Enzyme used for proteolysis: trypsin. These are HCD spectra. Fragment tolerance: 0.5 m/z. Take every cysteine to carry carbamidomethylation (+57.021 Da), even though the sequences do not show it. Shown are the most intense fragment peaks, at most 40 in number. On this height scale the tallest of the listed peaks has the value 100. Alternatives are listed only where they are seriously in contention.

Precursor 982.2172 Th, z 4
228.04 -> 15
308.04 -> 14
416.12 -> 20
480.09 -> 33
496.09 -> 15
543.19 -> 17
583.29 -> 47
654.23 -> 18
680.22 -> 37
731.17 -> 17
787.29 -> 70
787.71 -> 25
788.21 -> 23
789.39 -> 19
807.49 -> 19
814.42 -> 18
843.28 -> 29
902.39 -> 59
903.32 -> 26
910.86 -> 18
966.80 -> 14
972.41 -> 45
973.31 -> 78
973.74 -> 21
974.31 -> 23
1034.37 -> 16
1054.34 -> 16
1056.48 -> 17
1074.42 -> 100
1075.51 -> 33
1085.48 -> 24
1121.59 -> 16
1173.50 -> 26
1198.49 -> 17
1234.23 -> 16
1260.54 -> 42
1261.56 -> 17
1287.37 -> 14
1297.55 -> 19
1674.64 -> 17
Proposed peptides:
#1 FCGDTVPGSITSEGNELLVQFVSDLSVTADGFSASYR, 0.90
Precursor error: +0.8 ppm
Matched intensity: 56%
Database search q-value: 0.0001
Measured neutral mass: 3924.840 Da
Residues whose order the peaks leave open: F1-C2, G3-D4, T5-V6, P7-I10, T11-F21, V22-L25, G31-F32, A34-R37
Ion assignments: y4 496.09 | y5 583.29 | y7 787.29 | y8 902.39 | y9 973.31 | y10 1074.42 | y11 1173.50 | y12 1260.54 | y16 1674.64 | b2 308.04 | b4 480.09 | b6 680.22 | b10 1034.37 | y10-H2O 1056.48 | y10+i 1075.51 | y12+i 1261.56